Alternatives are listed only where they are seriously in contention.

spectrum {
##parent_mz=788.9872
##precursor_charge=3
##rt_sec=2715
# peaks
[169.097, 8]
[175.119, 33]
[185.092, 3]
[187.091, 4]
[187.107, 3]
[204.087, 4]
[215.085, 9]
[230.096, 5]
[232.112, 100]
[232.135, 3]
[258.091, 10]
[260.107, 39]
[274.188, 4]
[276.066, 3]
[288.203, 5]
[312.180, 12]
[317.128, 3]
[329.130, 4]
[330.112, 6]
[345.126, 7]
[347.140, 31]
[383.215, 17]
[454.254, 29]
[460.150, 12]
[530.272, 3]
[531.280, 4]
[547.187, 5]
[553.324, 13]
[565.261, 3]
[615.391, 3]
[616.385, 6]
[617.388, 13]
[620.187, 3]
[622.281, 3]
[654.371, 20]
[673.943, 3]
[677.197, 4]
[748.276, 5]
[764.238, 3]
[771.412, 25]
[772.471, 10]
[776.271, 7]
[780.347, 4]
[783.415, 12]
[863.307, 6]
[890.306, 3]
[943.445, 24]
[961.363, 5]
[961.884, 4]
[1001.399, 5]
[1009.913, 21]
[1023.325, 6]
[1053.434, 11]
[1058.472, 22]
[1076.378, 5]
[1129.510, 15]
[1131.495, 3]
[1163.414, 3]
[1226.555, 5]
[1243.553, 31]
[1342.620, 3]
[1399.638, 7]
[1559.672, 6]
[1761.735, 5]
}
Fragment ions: y1+ +R at 175.119, y2+ +H at 312.180, y3+ +A at 383.215, y4+ +A at 454.254, y5+ +V at 553.324, y6+ +T at 654.371, y7+ +E at 783.415, y8+ +C[+57.0215] at 943.445, y9+ +D at 1058.472, y10+ +A at 1129.510, y10++ at 565.261, y11+ +N at 1243.553, y11++ at 622.281, y12+ +V at 1342.620, y13+ +G at 1399.638, y14+ +C[+57.0215] at 1559.672, y14++ at 780.347, y16+ +SD at 1761.735, y18++ +PC[+57.0215] at 1009.913, y19++ +S at 1053.434, b2+ +C[+57.0215]V at 260.107, b3+ +S at 347.140, y18-NH3++ at 1001.399, b3-H2O+ at 329.130, a2+ at 232.112, VS-H2O internal at 169.097, SP internal at 185.092, VS internal at 187.107, PC[+57.0215]-CO internal at 230.096, PC[+57.0215] internal at 258.091, DC[+57.0215] internal at 276.066, C[+57.0215]GV internal at 317.128, SPC[+57.0215] internal at 345.126, PC[+57.0215]SD internal at 460.150, PC[+57.0215]SDC[+57.0215] internal at 620.187
Candidate sequences:
  C[+57.0215]VSPC[+57.0215]SDC[+57.0215]GVNADC[+57.0215]ETVAAHR (0.99)
Modifications: carbamidomethylation on C1, carbamidomethylation on C5, carbamidomethylation on C8 and carbamidomethylation on C14 | Chemical formula: C90H145N31O36S4 | Calculated mass: 2363.9351 Da | Intensity explained: 76% | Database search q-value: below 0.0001 | From protein: Bm8 interacting protein 2d-4 (100500751, D5MTP5) | Position in protein: 207-227 | Species: Bombyx mori | Neutral mass: 2363.940 Da | Order taken from the database: C1-V2, P4-C5, S6-D7

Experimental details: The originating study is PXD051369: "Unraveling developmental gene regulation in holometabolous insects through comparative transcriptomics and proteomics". Sample from Bombyx mori. Recorded for this sample: material: whole animal; time: pupa, day 3 post-pupation; stage: pupa. The proteins were cleaved with trypsin. Spectra were acquired by HCD fragmentation; the instrument was Orbitrap Exploris 480.